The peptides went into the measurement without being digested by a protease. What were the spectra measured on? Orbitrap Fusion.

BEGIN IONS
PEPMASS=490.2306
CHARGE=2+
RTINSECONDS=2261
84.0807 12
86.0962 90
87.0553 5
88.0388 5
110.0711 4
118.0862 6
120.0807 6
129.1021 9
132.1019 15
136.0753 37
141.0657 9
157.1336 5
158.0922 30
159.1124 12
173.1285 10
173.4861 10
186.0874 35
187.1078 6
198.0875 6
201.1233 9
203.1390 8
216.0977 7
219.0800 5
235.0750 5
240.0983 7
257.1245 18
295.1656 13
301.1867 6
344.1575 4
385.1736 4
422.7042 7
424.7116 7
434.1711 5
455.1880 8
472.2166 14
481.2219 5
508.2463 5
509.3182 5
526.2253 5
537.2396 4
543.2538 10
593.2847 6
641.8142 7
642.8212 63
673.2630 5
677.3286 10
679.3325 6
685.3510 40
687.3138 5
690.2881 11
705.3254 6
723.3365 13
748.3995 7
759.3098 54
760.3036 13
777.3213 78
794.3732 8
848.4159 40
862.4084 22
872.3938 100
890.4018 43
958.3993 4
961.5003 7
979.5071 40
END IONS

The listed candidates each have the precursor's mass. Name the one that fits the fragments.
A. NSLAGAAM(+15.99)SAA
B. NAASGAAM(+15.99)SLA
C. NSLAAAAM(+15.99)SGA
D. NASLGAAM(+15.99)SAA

The answer is B. Matched b and y ions per candidate: 2 for A, 12 for B, 1 for C and 4 for D.

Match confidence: 0.99
Explained peaks:
ion	m/z
L/I immonium	86.0962
a(1)	87.0553
a(2)	158.0922
internal-SL-CO	173.1285
b(2)	186.0874
internal-ASG-H2O	198.0875
internal-SL	201.1233
y(2)	203.1390
internal-ASG	216.0977
internal-AM(+15.99)	219.0800
internal-M(+15.99)S	235.0750
b(3)-NH3	240.0983
b(3)	257.1245
b(4)	344.1575
b(6)-NH3	455.1880
b(6)	472.2166
precursor-H2O++	481.2219
y(5)	508.2463
b(7)-NH3	526.2253
b(7)	543.2538
b(8)-NH3	673.2630
b(8)	690.2881
y(8)-H2O	705.3254
y(8)	723.3365
b(9)-H2O	759.3098
b(9)	777.3213
y(9)	794.3732
a(10)	862.4084
b(10)-H2O	872.3938
b(10)	890.4018